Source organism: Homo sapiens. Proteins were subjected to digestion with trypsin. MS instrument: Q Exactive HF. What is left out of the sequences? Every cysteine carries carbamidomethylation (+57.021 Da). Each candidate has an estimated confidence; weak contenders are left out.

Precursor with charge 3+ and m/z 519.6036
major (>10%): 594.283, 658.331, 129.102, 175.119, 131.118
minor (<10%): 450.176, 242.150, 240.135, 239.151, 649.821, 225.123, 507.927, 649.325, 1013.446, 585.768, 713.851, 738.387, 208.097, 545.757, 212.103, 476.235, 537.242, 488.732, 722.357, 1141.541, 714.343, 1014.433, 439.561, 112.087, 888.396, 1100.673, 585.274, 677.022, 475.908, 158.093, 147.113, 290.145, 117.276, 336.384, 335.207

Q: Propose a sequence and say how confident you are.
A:
1. LQKPNAAIRDCDR, 99%

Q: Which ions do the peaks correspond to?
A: 112.087 [immonium R-NH3] | 158.093 [y1-NH3] | 175.119 [y1] | 212.103 [int. PN] | 225.123 [b2-NH3] | 242.150 [b2] | 290.145 [y2] | 450.176 [y3] | 488.732 [y8 2+] | 537.242 [y9-NH3 2+] | 545.757 [y9 2+] | 585.274 [y10-H2O 2+] | 585.768 [y10-NH3 2+] | 594.283 [y10 2+] | 649.325 [y11-H2O 2+] | 649.821 [y11-NH3 2+] | 658.331 [y11 2+] | 713.851 [y12-NH3 2+] | 722.357 [y12 2+] | 888.396 [y7-NH3]

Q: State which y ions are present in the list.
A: y1, y2, y3, y8, y9, y10, y11 and y12.

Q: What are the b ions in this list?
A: b2.